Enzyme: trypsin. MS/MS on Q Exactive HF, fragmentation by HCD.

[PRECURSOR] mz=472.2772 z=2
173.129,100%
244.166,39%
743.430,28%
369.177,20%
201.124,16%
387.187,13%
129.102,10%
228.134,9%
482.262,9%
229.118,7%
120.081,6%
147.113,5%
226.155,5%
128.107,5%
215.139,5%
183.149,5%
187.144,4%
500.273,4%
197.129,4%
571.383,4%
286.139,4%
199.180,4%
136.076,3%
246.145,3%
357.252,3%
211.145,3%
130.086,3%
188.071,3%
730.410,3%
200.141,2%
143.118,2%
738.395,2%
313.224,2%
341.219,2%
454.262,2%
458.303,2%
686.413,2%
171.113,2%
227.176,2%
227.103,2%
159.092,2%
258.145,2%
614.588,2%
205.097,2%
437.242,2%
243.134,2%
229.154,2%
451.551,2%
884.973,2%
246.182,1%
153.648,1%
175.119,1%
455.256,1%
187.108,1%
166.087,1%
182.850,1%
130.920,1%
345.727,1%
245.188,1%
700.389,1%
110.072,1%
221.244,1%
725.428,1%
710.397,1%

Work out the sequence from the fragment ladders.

The precursor appears at m/z 472.2772 with charge 2+; its neutral mass is 942.540 Da.

y ions: C-terminus first, starting mass water plus a proton (19.018):
y1 147.113: +128.095 = K
y2 244.166: +97.053 = P
y3 357.252: +113.086 = L/I
y4 458.303: +101.051 = T
y5 571.383: +113.080 = L/I
y6 686.413: +115.030 = D
y7 743.430: +57.017 = G
Taking the last y ion from MH+ leaves 200.12 = a gap, perhaps L/I + S, or T + V

b ladder as read from the N-terminus, with a proton (1.007) as the base:
b2 201.124: +200.117 = a gap, perhaps L/I + S, or T + V
b3 258.145: +57.021 = G
b ion 700.389: +442.244 = an unread stretch
MH+ - H2O - last b ion: 225.15 = a gap, perhaps K + P

Reading, N- to C-terminus: [200.117 Da]GDLTLPK (unresolved stretches are given as masses). Read L as L or I.

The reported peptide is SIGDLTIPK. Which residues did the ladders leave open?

200.117 Da is SI, whose residues add up to 200.116.
Whole peptide: calculated 942.539 Da, measured 942.540.

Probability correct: 0.99
Ions assigned: [(173.129, "a2+"), (244.166, "y2+"), (743.430, "y7+"), (201.124, "b2+"), (387.187, "internal-GDLT"), (129.102, "y1-H2O+"), (229.118, "internal-DL"), (147.113, "y1+"), (226.155, "y2-H2O+"), (215.139, "internal-LT"), (183.149, "internal-IP-CO"), (187.144, "internal-LT-CO"), (197.129, "internal-LT-H2O"), (571.383, "y5+"), (286.139, "internal-IGD"), (357.252, "y3+"), (211.145, "internal-IP"), (130.086, "y1-NH3+"), (143.118, "internal-IG-CO"), (458.303, "y4+"), (686.413, "y6+"), (171.113, "internal-IG"), (258.145, "b3+"), (700.389, "b7+"), (725.428, "y7-H2O+")]